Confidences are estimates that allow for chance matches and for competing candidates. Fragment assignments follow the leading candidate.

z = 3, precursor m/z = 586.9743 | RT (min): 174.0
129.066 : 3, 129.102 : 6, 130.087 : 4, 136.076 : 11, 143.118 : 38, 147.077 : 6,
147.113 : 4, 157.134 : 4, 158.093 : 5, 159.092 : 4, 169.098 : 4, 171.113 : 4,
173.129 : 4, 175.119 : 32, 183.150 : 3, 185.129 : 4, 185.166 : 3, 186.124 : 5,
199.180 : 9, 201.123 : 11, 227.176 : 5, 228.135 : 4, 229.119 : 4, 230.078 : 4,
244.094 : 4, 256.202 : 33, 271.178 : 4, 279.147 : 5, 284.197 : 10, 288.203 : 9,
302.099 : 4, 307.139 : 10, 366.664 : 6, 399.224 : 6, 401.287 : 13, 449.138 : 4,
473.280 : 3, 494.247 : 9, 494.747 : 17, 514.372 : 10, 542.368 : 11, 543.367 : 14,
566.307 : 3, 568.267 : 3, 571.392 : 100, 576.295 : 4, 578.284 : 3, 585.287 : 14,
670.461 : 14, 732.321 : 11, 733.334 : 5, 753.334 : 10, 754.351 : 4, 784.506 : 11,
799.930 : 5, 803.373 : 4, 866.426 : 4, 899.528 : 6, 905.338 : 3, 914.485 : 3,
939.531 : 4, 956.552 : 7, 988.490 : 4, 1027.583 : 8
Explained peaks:
ion	m/z
AG internal	129.066
a1	143.118
y1-NH3	158.093
b1	171.113
y1	175.119
LL-CO internal	199.180
LD-CO internal	201.123
LL internal	227.176
LD internal	229.119
DN internal	230.078
AGD internal	244.094
a2	256.202
y2-NH3	271.178
b2	284.197
y2	288.203
DEG internal	302.099
b3	399.224
y3	401.287
y4	514.372
y5	571.392
b5	585.287
y6	670.461
b6	732.321
y7	784.506
y8	899.528
y9-NH3	939.531
y9	956.552
y10	1027.583
Call: [Carbamidomethyl]-LLDEGM[Oxidation]AGDNVGLLLR, high
Molecular formula: C74H127N21O26S; Calculated mass: 1757.8982 Da; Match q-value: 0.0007; Residues the ladder does not order: E4-G5

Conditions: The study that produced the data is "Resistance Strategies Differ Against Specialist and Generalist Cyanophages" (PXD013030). Recorded for this sample: organism: Synechococcus; treatment: cyanophage infection. enzyme=trypsin. Run on Q Exactive, fragmented with HCD.